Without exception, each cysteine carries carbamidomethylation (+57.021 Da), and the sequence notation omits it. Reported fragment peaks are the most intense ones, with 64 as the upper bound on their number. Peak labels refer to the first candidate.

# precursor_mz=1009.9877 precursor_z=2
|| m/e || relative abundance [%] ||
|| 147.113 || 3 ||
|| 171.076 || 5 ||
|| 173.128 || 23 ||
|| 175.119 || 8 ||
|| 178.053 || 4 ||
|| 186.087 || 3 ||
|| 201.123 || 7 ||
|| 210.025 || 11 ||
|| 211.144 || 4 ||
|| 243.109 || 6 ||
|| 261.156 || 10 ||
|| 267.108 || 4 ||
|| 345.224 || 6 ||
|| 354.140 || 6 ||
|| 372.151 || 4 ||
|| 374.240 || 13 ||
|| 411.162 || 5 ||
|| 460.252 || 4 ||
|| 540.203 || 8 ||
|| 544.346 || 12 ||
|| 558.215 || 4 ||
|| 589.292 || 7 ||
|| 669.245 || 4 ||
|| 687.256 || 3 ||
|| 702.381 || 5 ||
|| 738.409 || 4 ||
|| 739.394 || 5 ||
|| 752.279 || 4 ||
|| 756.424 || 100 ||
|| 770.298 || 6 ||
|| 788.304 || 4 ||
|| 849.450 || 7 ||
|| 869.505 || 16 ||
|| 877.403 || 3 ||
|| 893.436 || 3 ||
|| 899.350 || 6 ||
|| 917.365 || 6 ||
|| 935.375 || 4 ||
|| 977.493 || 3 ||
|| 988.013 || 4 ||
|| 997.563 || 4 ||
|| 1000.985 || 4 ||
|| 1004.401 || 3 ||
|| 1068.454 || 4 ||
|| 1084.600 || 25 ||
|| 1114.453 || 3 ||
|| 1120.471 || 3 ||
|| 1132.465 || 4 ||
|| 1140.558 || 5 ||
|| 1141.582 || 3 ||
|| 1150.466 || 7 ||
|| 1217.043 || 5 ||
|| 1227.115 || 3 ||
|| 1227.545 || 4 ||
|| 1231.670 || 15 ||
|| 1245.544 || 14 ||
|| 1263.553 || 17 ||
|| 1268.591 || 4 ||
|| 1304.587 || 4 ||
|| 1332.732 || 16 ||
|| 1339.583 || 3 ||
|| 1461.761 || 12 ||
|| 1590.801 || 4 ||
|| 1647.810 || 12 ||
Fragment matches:
m/z 147.113: y1 +K
m/z 261.156: y2 +N
m/z 374.240: y3 +L
m/z 544.346: y5 +GI
m/z 756.424: y7 +PD
m/z 869.505: y8 +I
m/z 997.563: y9 +Q
m/z 1084.600: y10 +S
m/z 1231.670: y11 +F
m/z 1461.761: y13 +ET
m/z 1590.801: y14 +E
m/z 1647.810: y15 +G
m/z 372.151: b4
m/z 558.215: b6 +GE
m/z 687.256: b7 +E
m/z 788.304: b8 +T
m/z 935.375: b9 +F
m/z 1150.466: b11 +SQ
m/z 1263.553: b12 +I
m/z 738.409: y7-H2O
m/z 739.394: y7-NH3
m/z 354.140: b4-H2O
m/z 411.162: b5-H2O
m/z 540.203: b6-H2O
m/z 669.245: b7-H2O
m/z 770.298: b8-H2O
m/z 917.365: b9-H2O
m/z 1004.401: b10-H2O
m/z 1245.544: b12-H2O
m/z 1000.985: prec-H2O^2
m/z 186.087: int GQ
m/z 211.144: int IP
m/z 243.109: int GGQ
Proposed peptide: EGGQGEETFSQIPDGILNK
Certainty: 0.99
Modifications: none
Precursor mass error: +0.8 ppm
Cleavages seen: 13 of 18
Source protein: Zinc finger protein 627 (ZNF627, Q7L945)
Protein's organism: Homo sapiens
Measured neutral mass: 2017.961 Da
Order taken from the database: E1-Q4, P13-D14, G15-I16

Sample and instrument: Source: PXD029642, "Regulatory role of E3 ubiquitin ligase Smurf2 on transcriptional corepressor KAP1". Sample from Homo sapiens. The study asks how the E3 ubiquitin ligase SMURF2 binds, ubiquitinates and regulates the transcriptional corepressor KAP1. FLAG-KAP1 was co-expressed in HEK293T cells with wild-type SMURF2, catalytically inactive SMURF2 (CG) or an empty MYC vector. FLAG-KAP1 complexes were immunoprecipitated and analysed by mass spectrometry to define the KAP1 interactome and its ubiquitination. Recorded for this sample: strain: HEK293T; material: cells; genotype: FLAG-KAP1 overexpression. Peptides were produced with trypsin as the protease. MS instrument: Q Exactive | fragmentation: HCD.